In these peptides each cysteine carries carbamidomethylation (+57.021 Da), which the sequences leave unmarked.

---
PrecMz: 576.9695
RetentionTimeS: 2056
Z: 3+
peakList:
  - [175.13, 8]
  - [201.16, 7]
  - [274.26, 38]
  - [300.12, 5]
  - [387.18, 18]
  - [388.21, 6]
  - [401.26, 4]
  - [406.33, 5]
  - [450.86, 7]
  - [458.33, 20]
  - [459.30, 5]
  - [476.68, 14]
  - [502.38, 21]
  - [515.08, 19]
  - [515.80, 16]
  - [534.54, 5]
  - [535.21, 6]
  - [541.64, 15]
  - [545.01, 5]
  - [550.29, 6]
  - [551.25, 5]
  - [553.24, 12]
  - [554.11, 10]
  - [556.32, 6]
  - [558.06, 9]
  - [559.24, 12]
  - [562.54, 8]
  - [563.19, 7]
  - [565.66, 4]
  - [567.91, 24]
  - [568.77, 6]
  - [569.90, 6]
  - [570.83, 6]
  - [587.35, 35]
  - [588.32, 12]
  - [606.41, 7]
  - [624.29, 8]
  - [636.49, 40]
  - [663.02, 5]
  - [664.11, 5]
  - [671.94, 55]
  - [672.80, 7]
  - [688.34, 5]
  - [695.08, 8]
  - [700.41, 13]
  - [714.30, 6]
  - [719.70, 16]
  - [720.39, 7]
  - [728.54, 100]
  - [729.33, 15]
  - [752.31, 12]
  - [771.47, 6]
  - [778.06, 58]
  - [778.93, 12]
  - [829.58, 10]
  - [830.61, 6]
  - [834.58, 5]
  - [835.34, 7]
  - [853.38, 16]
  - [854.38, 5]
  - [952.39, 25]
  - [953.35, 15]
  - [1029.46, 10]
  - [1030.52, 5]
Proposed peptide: HATNLSFEEIEALVR
Match probability: 99%
Modified residues: none
Elemental formula: C76H121N21O25
Monoisotopic mass: 1727.8842 Da
Bonds covered: 9 of 14
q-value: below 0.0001
Protein match: GTP 3',8-cyclase (moaA, A0AAC9QUP3)
Taxon: Eubacterium limosum
Order taken from the database: H1-S6
Explained peaks: 175.13: y_1, 274.26: y_2, 387.18: y_3, 458.33: y_4, 587.35: y_5, 700.41: y_6, 829.58: y_7, 553.24: y_9(2+), 624.29: b_6, 771.47: b_7, 450.86: b_8(2+), 1029.46: b_9, 515.08: b_9(2+), 636.49: b_11(2+), 671.94: b_12(2+), 728.54: b_13(2+), 778.06: b_14(2+), 388.21: y_3 13C, 459.30: y_4 13C, 588.32: y_5 13C, 830.61: y_7 13C, 1030.52: b_9 13C

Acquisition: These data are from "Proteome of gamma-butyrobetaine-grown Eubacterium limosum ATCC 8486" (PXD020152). The sample originates from Eubacterium limosum. Conditions of this sample: strain: ATCC 8486; genome: CP019962.1; material: cells; treatment: gamma-butyrobetaine as growth substrate; dose: 50 mM; medium: defined anaerobic low salt medium. The digest was prepared with trypsin. For these measurements the instrument was Orbitrap Fusion. The fragment scans are low resolution (about ±0.5 m/z).